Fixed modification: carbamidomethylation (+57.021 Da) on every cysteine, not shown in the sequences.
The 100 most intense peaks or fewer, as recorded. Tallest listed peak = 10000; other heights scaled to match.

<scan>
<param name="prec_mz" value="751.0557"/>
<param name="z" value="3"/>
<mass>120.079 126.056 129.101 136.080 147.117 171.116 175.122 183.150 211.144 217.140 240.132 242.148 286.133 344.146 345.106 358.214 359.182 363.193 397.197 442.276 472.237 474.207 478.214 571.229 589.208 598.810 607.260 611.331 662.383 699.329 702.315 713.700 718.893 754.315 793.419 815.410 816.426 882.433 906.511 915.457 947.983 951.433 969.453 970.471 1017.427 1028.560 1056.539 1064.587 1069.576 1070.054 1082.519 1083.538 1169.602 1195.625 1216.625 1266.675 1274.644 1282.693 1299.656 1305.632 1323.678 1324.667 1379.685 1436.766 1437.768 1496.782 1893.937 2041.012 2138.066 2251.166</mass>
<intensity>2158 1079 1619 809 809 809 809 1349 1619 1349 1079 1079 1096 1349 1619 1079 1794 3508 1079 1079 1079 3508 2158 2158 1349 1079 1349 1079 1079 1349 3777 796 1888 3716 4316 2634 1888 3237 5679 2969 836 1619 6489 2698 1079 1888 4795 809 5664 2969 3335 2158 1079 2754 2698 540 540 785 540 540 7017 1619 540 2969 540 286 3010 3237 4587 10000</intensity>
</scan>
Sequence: LPFNDDLLGALLSKFEDSEK (0.99)
Chemical formula: C102H159N23O34
Intensity explained: 50%
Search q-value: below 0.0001
Neutral mass: 2250.145 Da
Peak annotations: 363.193 is y3 | 478.214 is y4 | 607.260 is y5 | 754.315 is y6 | 882.433 is y7 | 969.453 is y8 | 1082.519 is y9 | 1195.625 is y10 | 1266.675 is y11 | 1323.678 is y12 | 1436.766 is y13 | 718.893 is y13++ | 1893.937 is y17 | 2041.012 is y18 | 2138.066 is y19 | 211.144 is b2 | 358.214 is b3 | 702.315 is b6 | 815.410 is b7 | 1056.539 is b10 | 1169.602 is b11 | 1282.693 is b12 | 951.433 is y8-H2O | 183.150 is a2 | 242.148 is internal LGA | 344.146 is internal DDL | 345.106 is internal NDD | 120.079 is imm. F | 1437.768 is y13 13C

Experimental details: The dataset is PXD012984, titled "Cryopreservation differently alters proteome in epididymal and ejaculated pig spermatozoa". Derived from Sus scrofa domesticus. Proteins were cut into peptides with trypsin. Measured on TripleTOF 5600.